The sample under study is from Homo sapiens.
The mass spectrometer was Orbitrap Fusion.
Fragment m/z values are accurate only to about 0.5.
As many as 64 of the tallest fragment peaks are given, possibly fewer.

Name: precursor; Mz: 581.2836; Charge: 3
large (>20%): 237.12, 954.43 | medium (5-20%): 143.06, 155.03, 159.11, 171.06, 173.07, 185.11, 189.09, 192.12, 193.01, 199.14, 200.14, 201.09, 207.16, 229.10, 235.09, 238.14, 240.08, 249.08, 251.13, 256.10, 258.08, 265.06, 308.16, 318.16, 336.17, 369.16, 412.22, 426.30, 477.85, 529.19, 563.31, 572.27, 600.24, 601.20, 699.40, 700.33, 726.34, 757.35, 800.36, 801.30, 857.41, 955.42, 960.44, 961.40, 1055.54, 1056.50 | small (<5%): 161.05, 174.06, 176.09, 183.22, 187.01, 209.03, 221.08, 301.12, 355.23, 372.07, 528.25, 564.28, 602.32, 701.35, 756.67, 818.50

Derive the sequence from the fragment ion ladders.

The precursor has m/z 581.2836 and charge 3+, which gives a neutral mass of 1740.829 Da.

y fragments, read from the C-terminus, starting with one water and one proton (19.018):
y(n) 155.03: +136.01 = residues not identified by this step
y(n) 256.10: +101.07 = T
y(n) 355.23: +99.13 = V
y(n) 426.30: +71.07 = A
y(n) 563.31: +137.01 = H
y(n) 726.34: +163.03 = Y
y(n) 857.41: +131.07 = M
y(n) 954.43: +97.02 = P
y(n) 1055.54: +101.11 = T
The last y ion falls 686.30 short of MH+, which corresponds to residues not identified by this step

These singly charged ions give only part of the sequence: (686.30 Da)TPMYHAVT(136.01 Da).

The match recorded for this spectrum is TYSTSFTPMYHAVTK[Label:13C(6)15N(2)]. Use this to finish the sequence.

- TYSTSF: calculated 686.291, observed 686.30
- K[Label:13C(6)15N(2)]: calculated 136.109, observed 136.01
Its calculated mass is 1740.827 Da, and the precursor gives 1740.829.

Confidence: confident
Fragment matches: 237.12 is a2, 954.43 is y8, 477.85 is y8 2+, 955.42 is y8 13C, 563.31 is y5, 726.34 is y6, 265.06 is b2, 155.03 is y1, 256.10 is y2, 1055.54 is y9, 426.30 is y4, 857.41 is y7, 1056.50 is y9 13C, 528.25 is y9 2+, 564.28 is y5 13C, 355.23 is y3